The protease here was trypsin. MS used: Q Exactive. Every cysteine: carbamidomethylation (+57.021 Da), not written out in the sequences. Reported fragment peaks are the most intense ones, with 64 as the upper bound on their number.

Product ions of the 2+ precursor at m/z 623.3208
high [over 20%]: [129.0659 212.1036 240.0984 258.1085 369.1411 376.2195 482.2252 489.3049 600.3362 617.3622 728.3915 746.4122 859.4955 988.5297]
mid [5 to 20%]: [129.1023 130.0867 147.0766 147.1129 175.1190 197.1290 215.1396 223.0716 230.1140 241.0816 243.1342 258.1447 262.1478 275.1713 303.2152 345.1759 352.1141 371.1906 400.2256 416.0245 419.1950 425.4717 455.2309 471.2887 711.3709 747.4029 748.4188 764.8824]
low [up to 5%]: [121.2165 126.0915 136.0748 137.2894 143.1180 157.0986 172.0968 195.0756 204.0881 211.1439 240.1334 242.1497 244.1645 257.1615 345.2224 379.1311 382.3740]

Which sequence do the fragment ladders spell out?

The 2+ precursor ion, m/z 623.3208, has neutral mass 1244.627 Da.

y series, read from the C-terminus, starting from water plus a proton (19.018):
y1 147.1129: +128.0951 = K
y2 275.1713: +128.0584 = Q
y3 376.2195: +101.0482 = T
y4 489.3049: +113.0854 = L/I
y5 617.3622: +128.0573 = Q
y6 746.4122: +129.0500 = E
y7 859.4955: +113.0833 = L/I
y8 988.5297: +129.0342 = E
MH+ minus the last y ion: 257.10 = tentatively A + W, or E + Q, order unknown

Putting the steps together: {257.10}ELEQLTQK. This is not a full sequence. Any L could be I.

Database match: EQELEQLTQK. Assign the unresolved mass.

- EQ: calculated 257.101, observed 257.10
Peptide mass: 1244.625 Da (calculated).

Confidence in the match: 0.99
Marked peaks: 147.1129 = y1 | 275.1713 = y2 | 376.2195 = y3 | 489.3049 = y4 | 617.3622 = y5 | 746.4122 = y6 | 859.4955 = y7 | 988.5297 = y8 | 258.1085 = b2 | 129.1023 = y1-18 | 130.0867 = y1-17 | 257.1615 = y2-18 | 258.1447 = y2-17 | 471.2887 = y4-18 | 600.3362 = y5-17 | 728.3915 = y6-18 | 240.0984 = b2-18 | 241.0816 = b2-17 | 369.1411 = b3-18 | 482.2252 = b4-18 | 230.1140 = a2 | 197.1290 = internal LT-18 | 215.1396 = internal LT | 242.1497 = internal QL | 243.1342 = internal EL | 371.1906 = internal QEL